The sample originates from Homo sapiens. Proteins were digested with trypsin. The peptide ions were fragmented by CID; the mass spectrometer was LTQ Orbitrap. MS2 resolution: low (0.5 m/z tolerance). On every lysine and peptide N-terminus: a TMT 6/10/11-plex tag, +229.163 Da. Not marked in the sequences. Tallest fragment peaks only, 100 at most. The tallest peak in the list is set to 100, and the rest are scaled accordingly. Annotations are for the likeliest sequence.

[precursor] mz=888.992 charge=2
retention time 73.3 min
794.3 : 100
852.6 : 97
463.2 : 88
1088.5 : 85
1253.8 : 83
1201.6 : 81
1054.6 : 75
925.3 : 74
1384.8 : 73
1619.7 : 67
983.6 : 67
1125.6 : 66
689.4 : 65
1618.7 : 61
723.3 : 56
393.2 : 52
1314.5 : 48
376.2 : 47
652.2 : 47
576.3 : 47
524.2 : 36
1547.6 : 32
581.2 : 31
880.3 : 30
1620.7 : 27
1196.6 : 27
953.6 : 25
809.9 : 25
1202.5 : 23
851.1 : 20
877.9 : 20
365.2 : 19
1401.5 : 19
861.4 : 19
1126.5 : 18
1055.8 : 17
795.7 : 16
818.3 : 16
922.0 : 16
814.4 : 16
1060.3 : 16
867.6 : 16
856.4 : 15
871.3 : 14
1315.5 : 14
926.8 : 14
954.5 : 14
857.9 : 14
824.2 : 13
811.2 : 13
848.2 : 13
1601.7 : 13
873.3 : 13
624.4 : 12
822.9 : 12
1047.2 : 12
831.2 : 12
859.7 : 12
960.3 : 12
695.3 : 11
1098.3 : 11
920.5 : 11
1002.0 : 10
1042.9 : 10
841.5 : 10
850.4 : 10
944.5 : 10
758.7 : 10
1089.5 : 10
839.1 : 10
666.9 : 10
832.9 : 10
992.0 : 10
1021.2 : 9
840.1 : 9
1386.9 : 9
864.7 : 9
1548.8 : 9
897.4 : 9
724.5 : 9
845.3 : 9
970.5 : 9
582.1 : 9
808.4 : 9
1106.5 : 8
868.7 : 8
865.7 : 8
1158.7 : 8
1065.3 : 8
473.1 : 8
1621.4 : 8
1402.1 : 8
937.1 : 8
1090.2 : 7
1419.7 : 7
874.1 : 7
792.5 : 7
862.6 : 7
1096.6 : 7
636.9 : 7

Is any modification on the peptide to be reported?
The answer is no.

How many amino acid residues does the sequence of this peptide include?
12 residues long.

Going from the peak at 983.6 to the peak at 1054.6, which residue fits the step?
The spacing comes out at 71.0. That corresponds to alanine (A), residue mass 71.0.

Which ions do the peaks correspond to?
y(1) +K (376.2) | y(2) +S (463.2) | y(3) +I (576.3) | y(4) +L (689.4) | y(5) +Y (852.6) | y(6) +M (983.6) | y(7) +A (1054.6) | y(8) +A (1125.6) | y(9) +A (1196.6) | y(10) +G (1253.8) | y(11) +M (1384.8) | b(1) +Y (393.2) | b(2) +M (524.2) | b(3) +G (581.2) | b(4) +A (652.2) | b(5) +A (723.3) | b(6) +A (794.3) | b(7) +M (925.3) | b(8) +Y (1088.5) | b(9) +L (1201.6) | b(10) +I (1314.5) | b(11) +S (1401.5) | a(1) (365.2) | a(4) (624.4) | a(5) (695.3) | p-H2O++ (880.3) | b(3) iso1 (582.1) | b(5) iso1 (724.5) | b(8) iso1 (1089.5) | y(8) iso1 (1126.5) | b(9) iso1 (1202.5) | b(10) iso1 (1315.5)

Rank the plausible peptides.
YMGAAAMYLISK
How sure: confident